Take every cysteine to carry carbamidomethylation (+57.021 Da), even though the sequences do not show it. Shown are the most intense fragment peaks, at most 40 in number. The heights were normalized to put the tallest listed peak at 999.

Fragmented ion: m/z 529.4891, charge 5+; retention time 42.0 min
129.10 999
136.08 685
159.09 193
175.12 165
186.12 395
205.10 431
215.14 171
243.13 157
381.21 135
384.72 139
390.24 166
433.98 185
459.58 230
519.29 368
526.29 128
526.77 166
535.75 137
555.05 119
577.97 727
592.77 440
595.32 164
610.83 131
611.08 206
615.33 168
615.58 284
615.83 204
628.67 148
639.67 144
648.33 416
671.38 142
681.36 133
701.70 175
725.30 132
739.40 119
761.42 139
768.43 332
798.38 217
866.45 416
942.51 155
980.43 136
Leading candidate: GKELLWGKPEESRVSSVLEESKR
Confidence: 99%
Mods: none | Molecular formula: C115H191N33O38 | Precursor mass error: +2.4 ppm | Bonds covered: 12 of 22 | Protein match: Thyroid peroxidase (TPO, P07202) | Protein positions: 26-48 | Observed mass: 2642.409 Da | Order taken from the database: G1-K2, E3-L4, G7-K8, P9-E11, S12-S16, S21-K22
Assignments:
577.97: y15^3
648.33: y5
866.45: y15^2
186.12: b2
519.29: y4
459.58: y12^3
159.09: imm W
701.70: y18^3
390.24: y3
175.12: y1
595.32: b16^3
639.67: y17^3
761.42: y6
381.21: y6^2
739.40: y19^3

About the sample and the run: Taxonomy: Homo sapiens. The digesting enzyme was trypsin. The method of fragmentation was HCD.